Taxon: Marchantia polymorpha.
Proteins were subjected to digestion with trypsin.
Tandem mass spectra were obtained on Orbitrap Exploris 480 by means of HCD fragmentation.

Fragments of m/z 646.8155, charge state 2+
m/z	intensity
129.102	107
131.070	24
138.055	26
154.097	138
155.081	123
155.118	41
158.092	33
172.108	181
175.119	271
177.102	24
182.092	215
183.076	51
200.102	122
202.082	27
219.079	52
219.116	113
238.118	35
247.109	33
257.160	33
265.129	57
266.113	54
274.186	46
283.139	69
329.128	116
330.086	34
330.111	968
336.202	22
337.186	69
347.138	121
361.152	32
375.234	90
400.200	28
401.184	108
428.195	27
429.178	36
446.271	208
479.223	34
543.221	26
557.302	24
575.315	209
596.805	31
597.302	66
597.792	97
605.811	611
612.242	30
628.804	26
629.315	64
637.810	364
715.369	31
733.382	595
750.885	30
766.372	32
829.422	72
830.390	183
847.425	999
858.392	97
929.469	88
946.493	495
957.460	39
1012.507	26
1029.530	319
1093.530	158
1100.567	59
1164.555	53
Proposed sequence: QAM(ox)VNSAEATVR
Match probability: 99%
Modified residues: oxidation on M3
Elemental formula: C51H89N17O20S
Mass error: -2.0 ppm
Share of listed intensity explained: 74%
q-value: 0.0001
Neutral mass: 1291.616 Da
Order not shown by the fragments: S6-A7
Annotation: {"175.119": "y1", "274.186": "y2", "375.234": "y3", "446.271": "y4", "575.315": "y5", "733.382": "y7", "847.425": "y8", "946.493": "y9", "1093.530": "y10", "1164.555": "y11", "200.102": "b2", "347.138": "b3", "158.092": "y1-NH3", "257.160": "y2-NH3", "557.302": "y5-H2O", "715.369": "y7-H2O", "829.422": "y8-H2O", "929.469": "y9-NH3", "1029.530": "y10-CH4SO", "1100.567": "y11-CH4SO", "182.092": "b2-H2O", "183.076": "b2-NH3", "283.139": "b3-CH4SO", "329.128": "b3-H2O", "330.111": "b3-NH3", "428.195": "b4-H2O", "429.178": "b4-NH3", "543.221": "b5-NH3", "172.108": "a2", "637.810": "precursor-H2O 2+", "202.082": "int NS", "219.079": "int AM(ox)", "219.116": "int M(ox)V-CO", "247.109": "int M(ox)V", "361.152": "int M(ox)VN"}